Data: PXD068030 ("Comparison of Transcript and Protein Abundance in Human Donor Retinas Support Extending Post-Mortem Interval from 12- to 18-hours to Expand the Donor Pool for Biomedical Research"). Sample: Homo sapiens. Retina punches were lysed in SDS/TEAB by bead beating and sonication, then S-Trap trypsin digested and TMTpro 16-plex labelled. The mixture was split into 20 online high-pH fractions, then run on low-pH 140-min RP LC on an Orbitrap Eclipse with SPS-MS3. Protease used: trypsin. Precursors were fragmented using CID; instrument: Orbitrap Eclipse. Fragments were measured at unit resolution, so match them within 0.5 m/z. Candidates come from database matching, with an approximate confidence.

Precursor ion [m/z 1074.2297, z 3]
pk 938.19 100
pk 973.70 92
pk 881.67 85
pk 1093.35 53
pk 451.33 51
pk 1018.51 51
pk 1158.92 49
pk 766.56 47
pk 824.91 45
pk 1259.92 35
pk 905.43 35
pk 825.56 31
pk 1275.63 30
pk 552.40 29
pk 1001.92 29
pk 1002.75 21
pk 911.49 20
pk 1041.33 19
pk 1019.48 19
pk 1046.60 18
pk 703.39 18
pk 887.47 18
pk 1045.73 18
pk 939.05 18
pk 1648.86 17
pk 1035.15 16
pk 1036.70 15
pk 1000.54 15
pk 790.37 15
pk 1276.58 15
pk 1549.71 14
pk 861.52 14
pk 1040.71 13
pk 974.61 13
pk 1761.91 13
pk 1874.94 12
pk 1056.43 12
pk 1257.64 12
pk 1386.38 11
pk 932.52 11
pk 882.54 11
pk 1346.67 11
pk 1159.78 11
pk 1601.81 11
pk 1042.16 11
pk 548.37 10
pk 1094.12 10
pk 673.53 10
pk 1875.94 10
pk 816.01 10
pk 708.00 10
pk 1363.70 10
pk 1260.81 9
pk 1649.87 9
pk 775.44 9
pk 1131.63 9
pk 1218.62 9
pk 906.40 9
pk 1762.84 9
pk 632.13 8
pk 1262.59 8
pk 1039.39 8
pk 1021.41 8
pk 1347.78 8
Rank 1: (+304.21)-AQDIEAGDGTTSVVIIAGSLLDSC(+47.98)TK(+304.21) - good
Modified residues: a TMTpro tag on the N-terminus, trioxidation on C24 and a TMTpro tag on K26
Formula: C123[13C]14H232N30[15N]4O51S
Theoretical neutral mass: 3219.6677 Da
Error: -0.1 ppm
Protein match: T-complex protein 1 subunit delta (CCT4, P50991)
Position in protein: 97-122
Taxon: Homo sapiens
Precursor neutral mass: 3219.667 Da
Assigned peaks: y1 = 451.33, y2 = 552.40, y3 = 703.39, b13-H2O++ = 766.56, b13++ = 775.44, y4 = 790.37, b14-H2O++ = 816.01, b14++ = 824.91, b5 = 861.52, b15++ = 881.67, y5-H2O = 887.47, y5 = 905.43, y5 M+1 = 906.40, b6 = 932.52, b16++ = 938.19, b17++ = 973.70, y6-H2O = 1000.54, b18++ = 1001.92, y6 = 1018.51, y6 M+1 = 1019.48, y17-H2O++ = 1021.41, b19-H2O++ = 1036.70, b19++ = 1045.73, b20-H2O++ = 1093.35, y7 = 1131.63, b21++ = 1158.92, y8 = 1218.62, y9-H2O = 1257.64, b23++ = 1259.92, b10 = 1262.59, y9 = 1275.63, y9 M+1 = 1276.58, y10 = 1346.67, y10 M+1 = 1347.78, b11 = 1363.70, b13 = 1549.71, b14 = 1648.86, b14 M+1 = 1649.87, b15 = 1761.91, b15 M+1 = 1762.84, b16 = 1874.94, b16 M+1 = 1875.94